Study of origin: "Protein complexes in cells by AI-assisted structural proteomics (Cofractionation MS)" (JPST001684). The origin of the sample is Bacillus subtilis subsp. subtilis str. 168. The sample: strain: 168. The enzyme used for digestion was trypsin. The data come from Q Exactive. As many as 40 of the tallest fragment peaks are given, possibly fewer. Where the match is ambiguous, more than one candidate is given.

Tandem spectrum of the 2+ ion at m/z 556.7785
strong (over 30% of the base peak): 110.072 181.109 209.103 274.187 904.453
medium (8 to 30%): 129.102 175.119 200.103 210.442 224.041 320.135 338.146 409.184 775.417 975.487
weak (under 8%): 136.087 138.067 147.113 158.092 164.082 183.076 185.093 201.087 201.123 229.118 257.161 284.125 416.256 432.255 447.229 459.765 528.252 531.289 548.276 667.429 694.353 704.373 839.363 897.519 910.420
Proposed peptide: HAEAFPADVR (0.99)
Modifications: none; Formula: C49H73N15O15; Share of listed intensity explained: 80%; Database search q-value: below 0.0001; Protein: 2,3-dihydro-2,3-dihydroxybenzoate dehydrogenase (dhbA, P39071); Location: 58-67; Taxon: Bacillus subtilis; Measured neutral mass: 1111.542 Da
What each peak is: 110.07 immonium H; 158.09 y1-NH3; 175.12 y1; 181.11 a2; 183.08 internal-AE-H2O; 201.09 internal-AE; 209.10 b2; 257.16 y2-NH3; 274.19 y2; 284.13 internal-PAD; 320.14 b3-H2O; 338.15 b3; 409.18 b4; 704.37 y6; 775.42 y7; 839.36 b8; 904.45 y8; 975.49 y9